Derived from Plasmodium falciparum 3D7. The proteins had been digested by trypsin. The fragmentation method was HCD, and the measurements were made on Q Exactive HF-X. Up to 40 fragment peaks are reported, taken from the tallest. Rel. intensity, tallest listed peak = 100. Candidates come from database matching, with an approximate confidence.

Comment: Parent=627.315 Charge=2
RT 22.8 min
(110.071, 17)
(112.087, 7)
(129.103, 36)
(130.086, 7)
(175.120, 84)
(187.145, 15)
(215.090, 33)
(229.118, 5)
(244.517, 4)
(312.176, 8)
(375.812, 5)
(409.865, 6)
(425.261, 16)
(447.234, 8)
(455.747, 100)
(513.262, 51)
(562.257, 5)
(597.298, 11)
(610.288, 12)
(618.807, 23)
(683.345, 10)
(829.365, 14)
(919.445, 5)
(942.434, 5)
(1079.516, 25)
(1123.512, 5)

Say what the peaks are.
175.120 → y1 +R
312.176 → y2 +H
425.261 → y3 +L
683.345 → y5 +EE
455.747 → y7++ +AR
513.262 → y8++ +D
229.118 → b2 +ID
829.365 → b7
942.434 → b8 +L
1079.516 → b9 +H
447.234 → y7-NH3++
1123.512 → y9-NH3
562.257 → y9-NH3++
618.807 → prec-NH3++
110.071 → imm H
112.087 → imm R-NH3

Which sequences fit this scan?
IDDAREELHR (firm)

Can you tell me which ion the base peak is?
The signal at m/z 455.747 corresponds to y7++, namely the last 7 residues (AREELHR), charge 2+.